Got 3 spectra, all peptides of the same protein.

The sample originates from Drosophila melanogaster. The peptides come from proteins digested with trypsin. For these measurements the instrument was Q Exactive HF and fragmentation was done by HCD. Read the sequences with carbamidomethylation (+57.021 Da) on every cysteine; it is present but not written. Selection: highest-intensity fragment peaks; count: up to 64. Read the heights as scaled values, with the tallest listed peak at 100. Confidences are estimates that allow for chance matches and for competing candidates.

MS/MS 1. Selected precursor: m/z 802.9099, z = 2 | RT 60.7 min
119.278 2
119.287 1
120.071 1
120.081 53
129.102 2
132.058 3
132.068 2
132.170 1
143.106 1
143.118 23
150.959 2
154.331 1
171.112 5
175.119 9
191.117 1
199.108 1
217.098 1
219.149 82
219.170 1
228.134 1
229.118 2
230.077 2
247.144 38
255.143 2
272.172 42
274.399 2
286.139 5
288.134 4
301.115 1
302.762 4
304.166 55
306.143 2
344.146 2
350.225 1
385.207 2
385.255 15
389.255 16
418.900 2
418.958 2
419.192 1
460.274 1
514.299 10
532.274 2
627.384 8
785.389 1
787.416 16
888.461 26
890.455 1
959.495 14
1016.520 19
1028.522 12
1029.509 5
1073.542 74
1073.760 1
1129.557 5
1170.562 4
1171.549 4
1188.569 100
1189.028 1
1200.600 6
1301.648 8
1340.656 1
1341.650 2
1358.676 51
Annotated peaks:
- y(1), 175.119
- y(2), 272.172
- y(3), 385.255
- y(4), 514.299
- y(5), 627.384
- y(6), 787.416
- y(7), 888.461
- y(8), 959.495
- y(9), 1016.520
- y(10), 1073.542
- y(11), 1188.569
- y(12), 1301.648
- y(13), 1358.676
- b(2), 247.144
- b(3), 304.166
- b(5), 532.274
- y(2)-NH3, 255.143
- y(11)-H2O, 1170.562
- y(11)-NH3, 1171.549
- y(13)-H2O, 1340.656
- y(13)-NH3, 1341.650
- a(2), 219.149
- int GI-CO, 143.118
- int GI, 171.112
- int ID, 229.118
- int DGG, 230.077
- int GID, 286.139
- int DGGA, 301.115
- int VGID, 385.207
- immonium F, 120.081
Proposed peptides:
1) FVGIDGGATCLEIPR: 99%

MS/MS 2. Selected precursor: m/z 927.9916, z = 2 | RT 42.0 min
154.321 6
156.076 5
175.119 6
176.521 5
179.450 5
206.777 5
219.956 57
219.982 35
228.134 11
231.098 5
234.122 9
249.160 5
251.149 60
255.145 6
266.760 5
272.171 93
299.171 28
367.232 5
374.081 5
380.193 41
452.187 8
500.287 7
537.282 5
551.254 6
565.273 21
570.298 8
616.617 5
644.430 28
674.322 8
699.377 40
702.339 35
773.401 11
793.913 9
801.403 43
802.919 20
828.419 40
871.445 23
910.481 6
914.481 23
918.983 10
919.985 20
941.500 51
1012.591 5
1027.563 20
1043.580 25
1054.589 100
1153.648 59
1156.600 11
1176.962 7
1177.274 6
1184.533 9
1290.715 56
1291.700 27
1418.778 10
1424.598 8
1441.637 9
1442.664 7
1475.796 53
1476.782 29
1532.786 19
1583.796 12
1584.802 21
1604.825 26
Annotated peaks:
- y(1), 175.119
- y(2), 272.171
- y(4), 500.287
- y(6), 699.377
- y(7), 828.419
- y(8), 941.500
- y(9), 1054.589
- y(10), 1153.648
- y(11), 1290.715
- y(12), 1418.778
- y(13), 1475.796
- y(14), 1604.825
- y(14) 2+, 802.919
- y(15) 2+, 871.445
- b(2), 251.149
- b(3), 380.193
- b(5), 565.273
- b(6), 702.339
- b(7), 801.403
- b(8), 914.481
- b(9), 1027.563
- b(10), 1156.600
- b(14), 1583.796
- y(2)-NH3, 255.145
- y(14)-H2O 2+, 793.913
- b(10)-NH3 2+, 570.298
- a(7), 773.401
- precursor-H2O 2+, 918.983
- int QV, 228.134
- int AQV, 299.171
- int HEGQ, 452.187
- b(14) M+1, 1584.802
Proposed peptides:
1) LHEGQHVLLEAQVEPR: 99%

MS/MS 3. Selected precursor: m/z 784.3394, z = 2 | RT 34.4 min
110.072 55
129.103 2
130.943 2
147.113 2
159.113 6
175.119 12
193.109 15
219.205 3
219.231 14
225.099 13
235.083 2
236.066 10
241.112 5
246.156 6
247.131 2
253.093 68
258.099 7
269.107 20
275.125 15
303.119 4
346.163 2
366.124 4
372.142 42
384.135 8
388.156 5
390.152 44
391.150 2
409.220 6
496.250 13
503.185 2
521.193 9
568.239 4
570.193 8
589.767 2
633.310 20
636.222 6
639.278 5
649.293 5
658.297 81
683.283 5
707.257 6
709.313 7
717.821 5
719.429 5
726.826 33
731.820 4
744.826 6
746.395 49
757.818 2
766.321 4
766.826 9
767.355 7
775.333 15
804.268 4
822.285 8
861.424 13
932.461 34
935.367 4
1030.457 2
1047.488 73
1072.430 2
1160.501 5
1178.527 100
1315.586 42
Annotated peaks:
- y(1), 175.119
- y(2), 246.156
- y(3), 409.220
- y(4), 496.250
- y(5), 633.310
- y(6), 746.395
- y(7), 861.424
- y(8), 932.461
- y(9), 1047.488
- y(10), 1178.527
- y(10) 2+, 589.767
- y(11), 1315.586
- y(11) 2+, 658.297
- y(12) 2+, 726.826
- b(2), 253.093
- b(3), 390.152
- b(4), 521.193
- b(5), 636.222
- b(6), 707.257
- b(7), 822.285
- b(8), 935.367
- b(9), 1072.430
- y(9)-NH3, 1030.457
- y(11)-H2O 2+, 649.293
- y(12)-H2O 2+, 717.821
- b(2)-H2O, 235.083
- b(3)-H2O, 372.142
- b(4)-H2O, 503.185
- b(7)-H2O, 804.268
- a(2), 225.099
- precursor-H2O 2+, 775.333
- int HM-CO, 241.112
- int HH-CO, 247.131
- int HM, 269.107
- int HH, 275.125
- int HMD, 384.135
- immonium H, 110.072
Proposed peptides:
1) DHHMDADIHSYAR: 99%

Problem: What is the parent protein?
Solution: Titin (sls, Q9I7U4).